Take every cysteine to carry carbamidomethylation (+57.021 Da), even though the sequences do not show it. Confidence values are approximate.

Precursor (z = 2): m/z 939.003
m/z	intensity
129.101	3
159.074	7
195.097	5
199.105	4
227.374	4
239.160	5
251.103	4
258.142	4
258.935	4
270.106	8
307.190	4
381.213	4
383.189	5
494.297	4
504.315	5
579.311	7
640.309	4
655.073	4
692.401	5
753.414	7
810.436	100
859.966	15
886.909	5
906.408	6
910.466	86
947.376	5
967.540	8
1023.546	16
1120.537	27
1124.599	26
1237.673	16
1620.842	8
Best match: SAVPGDLLTLPGTTEHLR
ID confidence: 0.90
Other possibilities: none
PTMs: none
Formula: C82H137N23O27
Cleavages seen: 6 of 17
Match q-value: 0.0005
Protein match: Protein KTI12 homolog (KTI12, Q96EK9)
Residues: 291-308
Observed mass: 1875.991 Da
Residues whose order the peaks leave open: S1-A2, P4-L7, P11-R18
Peak annotations: 910.466 [y(8)]; 1023.546 [y(9)]; 1124.599 [y(10)]; 1237.673 [y(11)]; 810.436 [y(15)++]; 859.966 [y(16)++]; 159.074 [b(2)]; 258.142 [b(3)]; 753.414 [b(8)]; 967.540 [b(10)]; 270.106 [int PGD]; 383.189 [int PGDL]

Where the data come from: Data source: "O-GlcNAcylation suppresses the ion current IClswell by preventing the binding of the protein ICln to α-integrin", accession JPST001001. Organism(s): Homo sapiens. The protease used was trypsin. Recorded on Q Exactive.